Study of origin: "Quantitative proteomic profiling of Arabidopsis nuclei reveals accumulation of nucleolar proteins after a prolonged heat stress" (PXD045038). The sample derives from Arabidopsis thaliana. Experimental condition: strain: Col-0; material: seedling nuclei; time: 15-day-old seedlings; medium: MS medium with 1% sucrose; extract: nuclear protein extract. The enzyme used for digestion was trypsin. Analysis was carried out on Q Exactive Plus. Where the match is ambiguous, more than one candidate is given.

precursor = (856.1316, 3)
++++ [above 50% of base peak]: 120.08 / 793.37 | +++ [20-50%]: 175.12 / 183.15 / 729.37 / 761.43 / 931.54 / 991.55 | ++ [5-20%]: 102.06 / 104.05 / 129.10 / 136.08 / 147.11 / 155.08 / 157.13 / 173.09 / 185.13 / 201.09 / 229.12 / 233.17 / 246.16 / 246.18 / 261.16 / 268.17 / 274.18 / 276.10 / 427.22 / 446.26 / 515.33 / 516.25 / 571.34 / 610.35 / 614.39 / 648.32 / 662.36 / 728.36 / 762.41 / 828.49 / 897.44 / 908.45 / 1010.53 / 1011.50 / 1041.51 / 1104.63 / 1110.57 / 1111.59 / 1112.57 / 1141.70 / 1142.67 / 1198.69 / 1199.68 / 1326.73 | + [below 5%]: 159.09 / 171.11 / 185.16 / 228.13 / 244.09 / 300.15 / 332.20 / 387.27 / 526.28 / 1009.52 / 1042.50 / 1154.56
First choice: AEVGPETNVLVMGAGPIGLVTMLAAR (good, 90%)
Modified residues: none; Calculated mass: 2565.3659 Da; Error: +2.8 ppm; Matched intensity: 22%; Backbone bonds with an ion: 10 of 25; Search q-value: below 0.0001; Taxon: Arabidopsis thaliana; Order not fixed by the main ion series: A1-E2, G4-V9, L10-A14, P16-I17, G18-L19, T21-A24
Assigned peaks:
mz,ion
102.06,immonium E
104.05,immonium M
173.09,a2+
175.12,y1+
201.09,b2+
246.16,y2+
268.17,internal-GPI
300.15,b3+
571.34,y11++
662.36,y6+
761.43,y7+
897.44,b9+
931.54,y9+
1198.69,y12+